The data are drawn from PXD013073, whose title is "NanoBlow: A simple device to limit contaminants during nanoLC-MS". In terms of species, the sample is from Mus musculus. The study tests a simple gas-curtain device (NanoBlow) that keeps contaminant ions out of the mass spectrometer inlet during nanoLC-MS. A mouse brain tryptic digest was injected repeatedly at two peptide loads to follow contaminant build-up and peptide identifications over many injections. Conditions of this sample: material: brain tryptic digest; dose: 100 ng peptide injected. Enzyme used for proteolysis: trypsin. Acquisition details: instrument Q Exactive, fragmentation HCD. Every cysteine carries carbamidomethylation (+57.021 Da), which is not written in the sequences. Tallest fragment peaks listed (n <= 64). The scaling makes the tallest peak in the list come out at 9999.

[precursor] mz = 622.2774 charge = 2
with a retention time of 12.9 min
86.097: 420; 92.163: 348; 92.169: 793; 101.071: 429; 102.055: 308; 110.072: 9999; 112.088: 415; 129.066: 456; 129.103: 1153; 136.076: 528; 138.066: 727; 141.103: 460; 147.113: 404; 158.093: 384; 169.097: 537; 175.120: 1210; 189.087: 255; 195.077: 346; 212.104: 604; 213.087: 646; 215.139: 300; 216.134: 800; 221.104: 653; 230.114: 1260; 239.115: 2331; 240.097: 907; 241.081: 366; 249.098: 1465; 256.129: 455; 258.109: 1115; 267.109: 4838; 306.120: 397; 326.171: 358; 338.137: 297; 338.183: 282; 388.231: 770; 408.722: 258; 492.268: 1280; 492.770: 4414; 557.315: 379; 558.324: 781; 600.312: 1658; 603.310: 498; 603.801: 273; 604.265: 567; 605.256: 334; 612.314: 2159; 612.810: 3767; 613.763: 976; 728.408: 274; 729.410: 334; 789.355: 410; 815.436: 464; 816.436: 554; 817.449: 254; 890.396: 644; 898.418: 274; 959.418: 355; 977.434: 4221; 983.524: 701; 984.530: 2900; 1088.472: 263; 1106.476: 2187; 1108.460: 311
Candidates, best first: {"HESTSSYNYR": "firm"}
Precursor mass error: +11.0 ppm; Share of listed intensity explained: 46%; Residues the ladder does not order: S5-N8
Labelled peaks:
mz,ion
102.06,immonium E
110.07,immonium H
112.09,immonium R-NH3
136.08,immonium Y
158.09,y1-NH3
175.12,y1
189.09,internal ST
239.12,a2
249.10,b2-H2O
267.11,b2
338.14,internal SSY
338.18,y2
613.76,prec-NH3++
789.36,y6
890.40,y7
959.42,y8-H2O
977.43,y8
1088.47,y9-H2O
1106.48,y9
Probable co-eluting peptide: QEPASKPDVNR/2 at m/z 620.82, with b2 258.11, y3 388.23, y5 600.31, y6 728.41, y7 815.44, y9 983.52